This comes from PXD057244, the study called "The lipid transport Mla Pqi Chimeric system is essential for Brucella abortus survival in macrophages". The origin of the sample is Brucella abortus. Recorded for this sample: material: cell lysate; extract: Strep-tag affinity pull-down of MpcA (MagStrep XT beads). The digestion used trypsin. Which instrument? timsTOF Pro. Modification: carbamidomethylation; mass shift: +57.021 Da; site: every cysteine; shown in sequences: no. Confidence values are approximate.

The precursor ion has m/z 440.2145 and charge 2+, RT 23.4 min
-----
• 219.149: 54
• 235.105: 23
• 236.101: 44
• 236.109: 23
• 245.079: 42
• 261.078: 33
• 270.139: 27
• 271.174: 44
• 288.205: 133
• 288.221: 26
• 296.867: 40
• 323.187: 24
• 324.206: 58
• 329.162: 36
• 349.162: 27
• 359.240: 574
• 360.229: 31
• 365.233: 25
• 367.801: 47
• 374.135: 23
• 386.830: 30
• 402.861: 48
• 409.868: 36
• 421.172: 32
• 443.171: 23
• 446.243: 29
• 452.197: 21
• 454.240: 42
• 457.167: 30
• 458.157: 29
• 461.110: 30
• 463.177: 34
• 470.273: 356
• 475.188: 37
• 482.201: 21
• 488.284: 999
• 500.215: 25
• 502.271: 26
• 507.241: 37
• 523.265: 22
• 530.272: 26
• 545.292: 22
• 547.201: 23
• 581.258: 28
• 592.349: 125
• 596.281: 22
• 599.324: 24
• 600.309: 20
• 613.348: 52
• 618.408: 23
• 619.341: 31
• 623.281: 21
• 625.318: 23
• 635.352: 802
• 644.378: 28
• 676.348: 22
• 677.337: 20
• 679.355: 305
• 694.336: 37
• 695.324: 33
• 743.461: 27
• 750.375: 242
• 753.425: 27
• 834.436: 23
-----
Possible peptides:
1. EDFEALR (secure)
PTMs: none
Chemical formula: C38H58N10O14
Monoisotopic mass: 878.4134 Da
Error: +1.2 ppm
Matched intensity: 61%
Bonds covered: 5 of 6
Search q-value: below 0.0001
Taxon: Brucella abortus
Order not shown by the fragments: L6-R7
Ion assignments: y4 (488.284) | y5 (635.352) | y3 (359.240) | y4-H2O (470.273) | y6 (750.375) | y2 (288.205) | y2-NH3 (271.174) | b2 (245.079) | b3-H2O (374.135)